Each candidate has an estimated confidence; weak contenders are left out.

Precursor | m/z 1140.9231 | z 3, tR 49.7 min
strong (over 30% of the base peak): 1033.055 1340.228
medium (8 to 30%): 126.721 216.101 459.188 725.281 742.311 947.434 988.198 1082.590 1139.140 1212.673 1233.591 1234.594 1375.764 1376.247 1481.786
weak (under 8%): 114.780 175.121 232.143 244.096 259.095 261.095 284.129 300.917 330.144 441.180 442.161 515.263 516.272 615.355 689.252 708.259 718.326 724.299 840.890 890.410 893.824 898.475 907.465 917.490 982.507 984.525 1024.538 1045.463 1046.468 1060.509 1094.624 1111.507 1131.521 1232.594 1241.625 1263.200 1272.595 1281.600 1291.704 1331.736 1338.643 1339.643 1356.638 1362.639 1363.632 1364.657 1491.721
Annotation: 175.121 -> y1+, 984.525 -> y18++, 1033.055 -> y19++, 1082.590 -> y20++, 1139.140 -> y21++, 1212.673 -> y22++, 1263.200 -> y23++, 1291.704 -> y24++, 1340.228 -> y25++, 1375.764 -> y26++, 1481.786 -> y28++, 216.101 -> b2+, 330.144 -> b3+, 459.188 -> b4+, 742.311 -> b7+, 1024.538 -> y19-NH3++, 441.180 -> b4-H2O+, 442.161 -> b4-NH3+, 724.299 -> b7-H2O+, 725.281 -> b7-NH3+, 1338.643 -> b13-H2O+, 1339.643 -> b13-NH3+, 244.096 -> internal NE, 284.129 -> internal PDA, 615.355 -> internal PGTFIV
Suggested sequence: NTNEPDAPGTFIVPPTEVQQTRPVTGIANSNR - very likely
Mods: none
Theoretical neutral mass: 3419.7070 Da
Bond coverage: 13 of 31
Precursor neutral mass: 3419.747 Da
Stretches of unproven order: N1-T2, P5-D6, P15-N31

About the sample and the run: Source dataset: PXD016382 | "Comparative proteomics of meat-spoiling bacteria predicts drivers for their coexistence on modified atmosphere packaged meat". Sample details: material: bacterial cells; medium: meat simulation medium; time: exponential growth phase. The proteins underwent trypsin digestion. Fragment spectra were generated by HCD and measured on Q Exactive HF-X.